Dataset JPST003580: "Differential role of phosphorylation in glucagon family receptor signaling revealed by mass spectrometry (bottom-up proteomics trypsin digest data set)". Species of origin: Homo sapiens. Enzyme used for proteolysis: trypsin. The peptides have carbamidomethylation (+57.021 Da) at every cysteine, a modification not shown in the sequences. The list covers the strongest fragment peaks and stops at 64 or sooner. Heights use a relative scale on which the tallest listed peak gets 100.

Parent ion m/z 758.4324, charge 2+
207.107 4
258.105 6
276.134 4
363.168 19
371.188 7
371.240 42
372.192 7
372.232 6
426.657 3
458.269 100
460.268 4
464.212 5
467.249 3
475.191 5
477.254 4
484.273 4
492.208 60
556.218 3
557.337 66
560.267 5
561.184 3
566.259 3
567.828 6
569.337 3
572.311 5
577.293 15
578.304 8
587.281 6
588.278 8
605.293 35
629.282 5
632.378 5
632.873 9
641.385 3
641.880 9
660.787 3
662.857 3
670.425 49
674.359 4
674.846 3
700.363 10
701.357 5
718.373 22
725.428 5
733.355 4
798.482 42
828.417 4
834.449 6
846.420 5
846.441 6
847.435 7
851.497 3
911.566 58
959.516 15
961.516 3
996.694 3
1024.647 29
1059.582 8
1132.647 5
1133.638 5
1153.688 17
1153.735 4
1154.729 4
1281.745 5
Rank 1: SFQEILQIVSPVR [99%]
Calculated mass: 1514.8457 Da
Error: +3.0 ppm
Backbone bonds with an ion: 9 of 12
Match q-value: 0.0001
From protein: Protein MON2 homolog (MON2, Q7Z3U7)
Residues: 1168-1180
Precursor neutral mass: 1514.850 Da
Residues whose order the peaks leave open: S1-F2, P11-R13
Marked peaks:
mz,ion
458.269,y4
557.337,y5
492.208,b4
911.566,y8
670.425,y6
798.482,y7
371.240,y3
605.293,b5
1024.647,y9
718.373,b6
363.168,b3
1153.688,y10
959.516,b8
577.293,a5
700.363,b6-H2O
632.873,y11-NH3++
587.281,b5-H2O
846.441,b7
632.378,y11-H2O++
701.357,b6-NH3
464.212,a4
1281.745,y11
475.191,b4-NH3
276.134,internal-FQ
484.273,internal-QEIL
828.417,b7-H2O
641.385,y11++